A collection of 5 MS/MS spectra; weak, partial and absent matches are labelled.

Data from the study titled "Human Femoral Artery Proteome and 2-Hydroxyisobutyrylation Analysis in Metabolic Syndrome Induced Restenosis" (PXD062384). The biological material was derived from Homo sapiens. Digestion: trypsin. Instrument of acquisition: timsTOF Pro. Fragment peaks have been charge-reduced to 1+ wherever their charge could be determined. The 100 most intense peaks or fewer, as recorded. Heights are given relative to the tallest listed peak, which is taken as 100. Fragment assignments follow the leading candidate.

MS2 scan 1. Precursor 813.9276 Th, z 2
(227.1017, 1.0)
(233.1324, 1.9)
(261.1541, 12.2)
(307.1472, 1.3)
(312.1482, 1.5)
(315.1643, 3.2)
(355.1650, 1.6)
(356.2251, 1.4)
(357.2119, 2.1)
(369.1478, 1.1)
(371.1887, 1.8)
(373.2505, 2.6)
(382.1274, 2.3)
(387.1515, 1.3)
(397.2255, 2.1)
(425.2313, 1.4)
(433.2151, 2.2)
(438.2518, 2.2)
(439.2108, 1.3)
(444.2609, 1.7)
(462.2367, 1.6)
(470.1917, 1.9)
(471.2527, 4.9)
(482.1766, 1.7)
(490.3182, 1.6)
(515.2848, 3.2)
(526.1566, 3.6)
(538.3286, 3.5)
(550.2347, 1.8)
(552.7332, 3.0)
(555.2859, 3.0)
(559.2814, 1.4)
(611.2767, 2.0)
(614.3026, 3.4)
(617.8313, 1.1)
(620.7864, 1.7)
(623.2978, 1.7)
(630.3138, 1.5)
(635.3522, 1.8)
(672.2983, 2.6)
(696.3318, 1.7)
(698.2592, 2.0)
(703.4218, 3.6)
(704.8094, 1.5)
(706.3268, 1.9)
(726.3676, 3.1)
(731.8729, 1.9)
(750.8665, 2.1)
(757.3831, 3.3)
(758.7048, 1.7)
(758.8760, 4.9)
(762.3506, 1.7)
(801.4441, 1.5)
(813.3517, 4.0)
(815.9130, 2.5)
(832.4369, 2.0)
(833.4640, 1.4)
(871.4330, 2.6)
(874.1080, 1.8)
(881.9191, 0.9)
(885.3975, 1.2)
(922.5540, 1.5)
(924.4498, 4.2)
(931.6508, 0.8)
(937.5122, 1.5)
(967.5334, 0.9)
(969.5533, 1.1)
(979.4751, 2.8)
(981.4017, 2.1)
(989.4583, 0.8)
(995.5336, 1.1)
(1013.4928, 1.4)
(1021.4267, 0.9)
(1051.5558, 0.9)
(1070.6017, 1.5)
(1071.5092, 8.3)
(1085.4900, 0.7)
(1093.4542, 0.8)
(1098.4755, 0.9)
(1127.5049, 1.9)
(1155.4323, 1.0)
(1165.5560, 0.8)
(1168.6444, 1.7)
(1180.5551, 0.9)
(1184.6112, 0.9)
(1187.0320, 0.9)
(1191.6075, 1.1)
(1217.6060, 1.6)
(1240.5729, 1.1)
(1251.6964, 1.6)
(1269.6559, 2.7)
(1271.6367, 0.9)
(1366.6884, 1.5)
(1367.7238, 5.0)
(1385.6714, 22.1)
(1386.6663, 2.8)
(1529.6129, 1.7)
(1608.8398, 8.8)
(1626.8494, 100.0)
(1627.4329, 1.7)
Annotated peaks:
mz,ion
261.1541,y2
315.1643,int NSL
356.2251,b3
462.2367,int NSLF
538.3286,b5-H2O
617.8313,b10-NH3++
703.4218,b6
731.8729,b12-H2O++
757.3831,y12++
924.4498,y7
995.5336,b8
1071.5092,y8
1184.6112,y9
1251.6964,b10
1271.6367,y10
1366.6884,b11
1385.6714,y11
1386.6663,y11 isotope
1626.8494,precursor
Sequences that fit:
#1 LKNSLFEYQKN(+0.98)NK (good)
Calculated mass: 1625.8413 Da
Stretches of unproven order: E7-Y8, Q9-K10, N12-K13

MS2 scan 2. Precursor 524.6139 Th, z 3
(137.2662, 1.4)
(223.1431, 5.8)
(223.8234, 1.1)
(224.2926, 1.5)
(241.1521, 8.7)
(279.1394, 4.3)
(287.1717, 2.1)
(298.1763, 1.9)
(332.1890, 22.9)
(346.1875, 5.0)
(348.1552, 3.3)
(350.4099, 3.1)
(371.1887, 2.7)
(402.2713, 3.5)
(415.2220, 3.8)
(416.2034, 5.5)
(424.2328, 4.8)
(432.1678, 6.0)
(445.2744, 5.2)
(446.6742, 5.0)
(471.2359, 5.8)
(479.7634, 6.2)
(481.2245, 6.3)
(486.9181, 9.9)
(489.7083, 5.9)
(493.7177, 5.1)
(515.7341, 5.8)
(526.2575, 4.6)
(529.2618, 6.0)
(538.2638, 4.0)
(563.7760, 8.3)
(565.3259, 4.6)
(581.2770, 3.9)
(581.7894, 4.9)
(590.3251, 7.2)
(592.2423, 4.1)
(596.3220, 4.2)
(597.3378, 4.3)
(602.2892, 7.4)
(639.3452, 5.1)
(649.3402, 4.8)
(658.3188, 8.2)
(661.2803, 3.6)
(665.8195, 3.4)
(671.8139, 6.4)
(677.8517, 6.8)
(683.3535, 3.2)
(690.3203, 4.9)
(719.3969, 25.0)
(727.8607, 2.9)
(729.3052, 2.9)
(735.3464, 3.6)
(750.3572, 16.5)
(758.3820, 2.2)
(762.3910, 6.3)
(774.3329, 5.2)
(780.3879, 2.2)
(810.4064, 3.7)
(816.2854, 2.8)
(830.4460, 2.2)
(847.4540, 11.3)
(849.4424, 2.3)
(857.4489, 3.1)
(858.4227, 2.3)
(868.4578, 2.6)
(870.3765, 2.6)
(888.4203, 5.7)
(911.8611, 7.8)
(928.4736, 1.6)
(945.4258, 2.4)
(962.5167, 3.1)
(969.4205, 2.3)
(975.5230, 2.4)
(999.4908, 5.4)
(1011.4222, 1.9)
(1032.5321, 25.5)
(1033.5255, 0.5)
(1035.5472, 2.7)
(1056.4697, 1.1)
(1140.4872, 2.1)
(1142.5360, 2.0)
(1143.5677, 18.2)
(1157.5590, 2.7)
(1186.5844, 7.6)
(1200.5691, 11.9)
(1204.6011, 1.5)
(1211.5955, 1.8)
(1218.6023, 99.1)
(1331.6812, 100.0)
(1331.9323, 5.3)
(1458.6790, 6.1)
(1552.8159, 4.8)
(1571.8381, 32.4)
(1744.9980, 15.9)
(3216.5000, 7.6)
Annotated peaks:
mz,ion
223.1431,y5++
241.1521,b2
332.1890,y4
424.2328,y8++
445.2744,y5
597.3378,b6
649.3402,b12++
677.8517,b13++
719.3969,y7
847.4540,y8
975.5230,y9
1032.5321,y10
1143.5677,y11-H2O
1200.5691,y12-H2O
1218.6023,y12
1331.6812,y13
1571.8381,precursor
Sequences that fit:
#1 (+26.02)-LTIGEGQQHHLGGAK (good)
Calculated mass: 1570.8216 Da
Stretches of unproven order: L1-T2, G4-E5, A14-K15

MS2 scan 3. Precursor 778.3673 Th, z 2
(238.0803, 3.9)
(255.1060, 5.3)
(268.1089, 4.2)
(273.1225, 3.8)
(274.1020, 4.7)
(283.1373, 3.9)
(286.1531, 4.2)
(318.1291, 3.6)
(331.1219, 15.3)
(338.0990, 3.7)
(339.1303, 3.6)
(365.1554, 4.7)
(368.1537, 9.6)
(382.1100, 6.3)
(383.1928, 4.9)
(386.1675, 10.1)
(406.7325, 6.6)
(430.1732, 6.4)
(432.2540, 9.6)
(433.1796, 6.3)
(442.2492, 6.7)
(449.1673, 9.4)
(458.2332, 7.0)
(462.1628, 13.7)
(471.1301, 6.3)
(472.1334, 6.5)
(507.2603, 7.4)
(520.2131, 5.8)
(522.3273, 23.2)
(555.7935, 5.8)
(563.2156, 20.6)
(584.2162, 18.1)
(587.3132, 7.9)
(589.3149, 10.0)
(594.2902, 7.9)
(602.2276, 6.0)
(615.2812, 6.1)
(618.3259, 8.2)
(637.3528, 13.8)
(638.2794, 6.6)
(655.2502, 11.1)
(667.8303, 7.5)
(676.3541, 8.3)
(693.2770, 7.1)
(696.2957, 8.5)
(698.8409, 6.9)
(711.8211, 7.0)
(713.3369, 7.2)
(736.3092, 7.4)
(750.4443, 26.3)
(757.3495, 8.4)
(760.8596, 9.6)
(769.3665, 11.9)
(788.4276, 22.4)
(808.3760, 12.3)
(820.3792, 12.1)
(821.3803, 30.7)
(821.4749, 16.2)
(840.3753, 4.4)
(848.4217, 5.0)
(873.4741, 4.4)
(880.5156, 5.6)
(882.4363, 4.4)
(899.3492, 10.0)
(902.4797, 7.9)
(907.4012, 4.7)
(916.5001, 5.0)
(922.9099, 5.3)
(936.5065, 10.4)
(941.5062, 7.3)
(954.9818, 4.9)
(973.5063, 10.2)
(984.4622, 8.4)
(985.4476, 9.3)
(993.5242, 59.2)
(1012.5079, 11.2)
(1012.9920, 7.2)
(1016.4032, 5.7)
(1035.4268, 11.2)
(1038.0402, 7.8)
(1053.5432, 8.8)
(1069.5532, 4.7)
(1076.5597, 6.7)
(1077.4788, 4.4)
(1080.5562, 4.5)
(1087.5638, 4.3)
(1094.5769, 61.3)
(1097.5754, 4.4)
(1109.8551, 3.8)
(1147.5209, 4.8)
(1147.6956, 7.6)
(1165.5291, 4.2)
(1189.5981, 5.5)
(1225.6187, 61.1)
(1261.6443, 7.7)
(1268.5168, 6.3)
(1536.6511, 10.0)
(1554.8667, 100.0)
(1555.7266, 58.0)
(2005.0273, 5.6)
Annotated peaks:
mz,ion
274.1020,int GN(+0.98)T
331.1219,b4
449.1673,int N(+0.98)TMT
462.1628,b5
522.3273,y4
563.2156,b6
602.2276,b7-H2O
637.3528,y5
750.4443,y6
769.3665,precursor-H2O++
821.4749,y7
936.5065,y8
993.5242,y9
1016.4032,b11-H2O
1076.5597,y10-H2O
1094.5769,y10
1225.6187,y11
1555.7266,precursor
Sequences that fit:
#1 GGN(+0.98)TMTGDAIDYLVK (good)
Calculated mass: 1554.7236 Da
Stretches of unproven order: G1-T4, Y12-K15

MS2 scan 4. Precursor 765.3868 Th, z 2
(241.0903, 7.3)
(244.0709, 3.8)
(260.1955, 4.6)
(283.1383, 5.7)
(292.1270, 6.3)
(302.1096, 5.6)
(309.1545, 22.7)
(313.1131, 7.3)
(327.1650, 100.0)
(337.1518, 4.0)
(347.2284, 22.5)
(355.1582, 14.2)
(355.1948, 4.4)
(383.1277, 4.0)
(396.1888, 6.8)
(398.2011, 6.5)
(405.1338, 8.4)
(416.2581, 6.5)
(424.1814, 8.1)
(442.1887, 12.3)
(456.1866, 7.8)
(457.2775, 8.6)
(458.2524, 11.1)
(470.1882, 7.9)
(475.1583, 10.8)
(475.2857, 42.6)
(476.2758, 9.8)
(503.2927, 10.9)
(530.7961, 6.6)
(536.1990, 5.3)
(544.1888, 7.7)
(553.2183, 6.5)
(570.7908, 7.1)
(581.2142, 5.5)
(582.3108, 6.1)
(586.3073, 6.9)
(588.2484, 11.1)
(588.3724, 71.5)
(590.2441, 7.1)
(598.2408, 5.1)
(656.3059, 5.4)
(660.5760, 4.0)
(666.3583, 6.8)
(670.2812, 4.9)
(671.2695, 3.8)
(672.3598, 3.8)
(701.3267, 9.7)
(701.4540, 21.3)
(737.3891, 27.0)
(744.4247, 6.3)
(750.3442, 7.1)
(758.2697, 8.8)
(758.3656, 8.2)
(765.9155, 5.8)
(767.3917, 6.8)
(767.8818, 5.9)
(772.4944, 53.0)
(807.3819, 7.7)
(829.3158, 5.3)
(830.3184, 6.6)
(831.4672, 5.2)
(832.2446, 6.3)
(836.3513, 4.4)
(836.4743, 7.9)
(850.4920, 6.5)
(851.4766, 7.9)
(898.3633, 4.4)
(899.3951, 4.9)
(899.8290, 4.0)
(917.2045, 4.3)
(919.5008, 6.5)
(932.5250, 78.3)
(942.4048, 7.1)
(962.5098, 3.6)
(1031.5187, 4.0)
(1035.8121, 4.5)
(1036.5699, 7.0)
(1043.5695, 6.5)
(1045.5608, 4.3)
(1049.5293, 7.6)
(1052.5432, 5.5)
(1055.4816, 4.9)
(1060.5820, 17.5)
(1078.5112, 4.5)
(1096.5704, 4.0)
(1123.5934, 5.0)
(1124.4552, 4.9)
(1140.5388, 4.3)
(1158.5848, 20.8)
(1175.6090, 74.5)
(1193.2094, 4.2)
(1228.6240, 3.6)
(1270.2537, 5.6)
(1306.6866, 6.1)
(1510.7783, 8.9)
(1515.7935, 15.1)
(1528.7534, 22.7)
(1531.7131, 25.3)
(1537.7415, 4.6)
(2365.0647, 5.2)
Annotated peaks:
mz,ion
260.1955,y2
327.1650,a4
337.1518,b4-H2O
347.2284,y3
355.1582,b4
457.2775,y4-H2O
470.1882,b5
475.1583,int DQC(+57.02)A
475.2857,y4
530.7961,y9++
581.2142,b6-NH3
588.3724,y5
598.2408,b6
701.4540,y6
758.2697,b7
772.4944,y7
829.3158,b8
932.5250,y8
942.4048,b9
1043.5695,y9-NH3
1055.4816,b10
1060.5820,y9
1158.5848,y10-NH3
1175.6090,y10
Sequences that fit:
#1 GD(-18.01)SIDQC(+57.02)ALIQSIK (tentative)
#2 GDS(-18.01)IDQC(+57.02)ALIQSIK (speculative)
The site of the modification is ambiguous.

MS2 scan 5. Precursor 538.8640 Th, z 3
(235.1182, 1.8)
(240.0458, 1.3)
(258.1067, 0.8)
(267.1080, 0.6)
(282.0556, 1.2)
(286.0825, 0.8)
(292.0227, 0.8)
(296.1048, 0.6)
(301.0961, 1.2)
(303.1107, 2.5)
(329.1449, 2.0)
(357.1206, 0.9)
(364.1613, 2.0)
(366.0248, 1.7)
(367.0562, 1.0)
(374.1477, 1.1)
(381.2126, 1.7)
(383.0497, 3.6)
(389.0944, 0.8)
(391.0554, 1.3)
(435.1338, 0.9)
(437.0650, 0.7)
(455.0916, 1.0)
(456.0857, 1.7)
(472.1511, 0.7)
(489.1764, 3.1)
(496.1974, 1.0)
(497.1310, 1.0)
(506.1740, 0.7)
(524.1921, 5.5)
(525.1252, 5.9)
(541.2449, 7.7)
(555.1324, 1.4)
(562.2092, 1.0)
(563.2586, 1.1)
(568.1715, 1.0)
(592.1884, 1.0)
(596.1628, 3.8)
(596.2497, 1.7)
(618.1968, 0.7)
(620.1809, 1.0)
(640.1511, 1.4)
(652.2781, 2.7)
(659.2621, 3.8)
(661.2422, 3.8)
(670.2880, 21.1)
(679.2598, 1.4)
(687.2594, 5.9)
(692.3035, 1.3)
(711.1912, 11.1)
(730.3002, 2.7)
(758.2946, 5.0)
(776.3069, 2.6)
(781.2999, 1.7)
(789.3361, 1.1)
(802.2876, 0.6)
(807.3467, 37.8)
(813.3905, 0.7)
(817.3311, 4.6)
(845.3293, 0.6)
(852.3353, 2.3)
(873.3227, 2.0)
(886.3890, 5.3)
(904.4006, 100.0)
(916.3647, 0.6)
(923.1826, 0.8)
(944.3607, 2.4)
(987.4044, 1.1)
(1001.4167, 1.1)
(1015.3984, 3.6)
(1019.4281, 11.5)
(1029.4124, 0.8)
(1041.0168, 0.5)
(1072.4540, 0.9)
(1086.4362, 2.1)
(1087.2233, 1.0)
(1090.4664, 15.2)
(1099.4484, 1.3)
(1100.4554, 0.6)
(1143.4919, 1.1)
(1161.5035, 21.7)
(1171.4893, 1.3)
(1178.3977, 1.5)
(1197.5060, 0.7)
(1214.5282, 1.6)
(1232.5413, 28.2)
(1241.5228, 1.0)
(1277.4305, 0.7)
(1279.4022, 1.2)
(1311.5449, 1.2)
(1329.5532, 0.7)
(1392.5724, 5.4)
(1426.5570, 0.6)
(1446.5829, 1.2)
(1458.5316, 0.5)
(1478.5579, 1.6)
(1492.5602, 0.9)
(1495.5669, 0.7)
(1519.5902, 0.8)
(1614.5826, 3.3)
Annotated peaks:
mz,ion
235.1182,int PH
258.1067,int AAD
267.1080,int HE
303.1107,int C(+57.02)AA
329.1449,int AAAD
364.1613,int PHE
374.1477,int C(+57.02)AAA
381.2126,y3
383.0497,b2
497.1310,a4
524.1921,int PHEC(+57.02)
525.1252,b4
541.2449,y4
568.1715,a5
596.1628,b5
652.2781,y5-H2O
670.2880,y5
687.2594,int PHEC(+57.02)Y
711.1912,b6
758.2946,int PHEC(+57.02)YA
789.3361,y6-H2O
807.3467,y6
886.3890,y7-H2O
904.4006,y7
1001.4167,y8-H2O
1019.4281,y8
1072.4540,y9-H2O
1090.4664,y9
1143.4919,y10-H2O
1161.5035,y10
1214.5282,y11-H2O
1232.5413,y11
1392.5724,y12
1614.5826,precursor
Sequences that fit:
#1 C(+119.00)C(+57.02)AAADPHEC(+57.02)YAK (good)
Calculated mass: 1613.5731 Da
Stretches of unproven order: Y11-K13